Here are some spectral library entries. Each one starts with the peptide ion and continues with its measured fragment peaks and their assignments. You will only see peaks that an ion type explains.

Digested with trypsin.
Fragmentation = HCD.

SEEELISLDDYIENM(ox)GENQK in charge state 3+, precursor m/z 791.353
129.103[60] <y1-H2O>
130.087[22] <y1-NH3>
136.076[100] <immonium Y>
147.113[35] <y1>
189.088[27] <a2>
217.083[40] <b2>
346.127[16] <b3>
389.215[16] <y3>
475.168[21] <b4>
575.284[35] <y5>
588.250[23] <b5>
772.359[14] <y7-CH4SO>
836.360[21] <y7>
901.405[20] <y8-CH4SO>
965.402[37] <y8>
1078.484[16] <y9>
How sure: very strong, 99%

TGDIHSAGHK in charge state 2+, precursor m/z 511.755
110.072[83] <immonium H>
129.103[100] <y1-H2O>
130.087[20] <y1-NH3>
147.113[45] <y1>
159.077[19] <b2>
195.088[17] <int GH>
266.163[13] <y2-H2O>
274.104[91] <b3>
284.174[10] <y2>
309.659[18] <y6-H2O++>
318.666[14] <y6++>
353.161[14] <int HSAG>
375.208[11] <y7++>
412.234[14] <y4>
423.717[10] <y8-H2O++>
499.265[43] <y5>
502.746[11] <precursor-H2O++>
503.252[13] <precursor-H2O++ isotope>
618.310[14] <y6-H2O>
636.321[49] <y6>
739.342[10] <b8>
How sure: very strong, 99%

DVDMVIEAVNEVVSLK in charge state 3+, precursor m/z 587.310
129.103[16] <y1-H2O>
147.113[25] <y1>
187.109[100] <a2>
201.089[11] <int EA>
201.124[11] <int SL>
215.104[22] <b2>
219.080[14] <int DM-CO>
243.136[12] <int IE>
244.094[17] <int NE>
247.077[27] <int DM>
330.131[38] <b3>
343.162[13] <int VNE>
346.147[17] <int VDM>
347.230[20] <y3>
442.233[9] <int VNEV>
446.299[21] <y4>
461.175[15] <b4>
545.368[13] <y5>
560.240[19] <b5>
674.414[10] <y6>
788.454[31] <y7>
958.557[14] <y9>
1087.600[10] <y10>
How sure: very strong, 99%